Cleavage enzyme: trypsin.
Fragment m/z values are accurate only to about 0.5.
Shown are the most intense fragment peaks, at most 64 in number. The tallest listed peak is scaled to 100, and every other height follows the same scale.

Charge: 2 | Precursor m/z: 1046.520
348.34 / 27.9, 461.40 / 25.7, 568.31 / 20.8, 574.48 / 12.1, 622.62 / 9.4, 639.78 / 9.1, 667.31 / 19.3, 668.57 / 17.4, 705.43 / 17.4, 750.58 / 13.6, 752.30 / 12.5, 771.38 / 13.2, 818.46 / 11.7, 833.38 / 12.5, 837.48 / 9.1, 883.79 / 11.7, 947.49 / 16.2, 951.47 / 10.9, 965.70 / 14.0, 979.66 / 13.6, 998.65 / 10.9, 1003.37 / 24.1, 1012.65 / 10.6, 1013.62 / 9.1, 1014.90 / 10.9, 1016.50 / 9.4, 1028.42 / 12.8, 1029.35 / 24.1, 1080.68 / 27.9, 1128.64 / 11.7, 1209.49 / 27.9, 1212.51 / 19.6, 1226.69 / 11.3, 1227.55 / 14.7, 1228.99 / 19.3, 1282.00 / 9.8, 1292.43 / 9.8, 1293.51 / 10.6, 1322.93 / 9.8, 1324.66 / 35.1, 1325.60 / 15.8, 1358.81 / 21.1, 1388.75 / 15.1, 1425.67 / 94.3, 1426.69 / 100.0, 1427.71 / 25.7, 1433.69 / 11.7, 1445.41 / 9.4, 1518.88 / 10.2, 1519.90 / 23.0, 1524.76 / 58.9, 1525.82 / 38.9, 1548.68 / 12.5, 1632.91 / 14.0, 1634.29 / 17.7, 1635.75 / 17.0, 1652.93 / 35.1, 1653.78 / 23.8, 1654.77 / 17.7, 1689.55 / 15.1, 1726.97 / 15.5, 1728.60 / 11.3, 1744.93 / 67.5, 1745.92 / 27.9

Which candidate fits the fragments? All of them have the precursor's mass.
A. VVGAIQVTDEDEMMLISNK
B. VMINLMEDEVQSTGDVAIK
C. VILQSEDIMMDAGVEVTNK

VVGAIQVTDEDEMMLISNK (A). b and y ions matched in the spectrum: 18 for A, 0 for B and 3 for C.

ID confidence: confident, 99%
Peak labels: 348.34 y3; 461.40 y4; 574.48 y5; 705.43 y6; 965.70 y8; 1080.68 y9; 1209.49 y10; 1324.66 y11; 1425.67 y12; 1524.76 y13; 1652.93 y14; 568.31 b6; 667.31 b7; 1012.65 b10; 1518.88 b14; 1744.93 b16; 1635.75 y14-17; 750.58 b8-18; 1726.97 b16-18; 883.79 y15^2 or b9; 947.49 y17^2 or y8-18; 1325.60 y11 isotope; 1426.69 y12 isotope; 1525.82 y13 isotope; 1653.78 y14 isotope; 1745.92 b16 isotope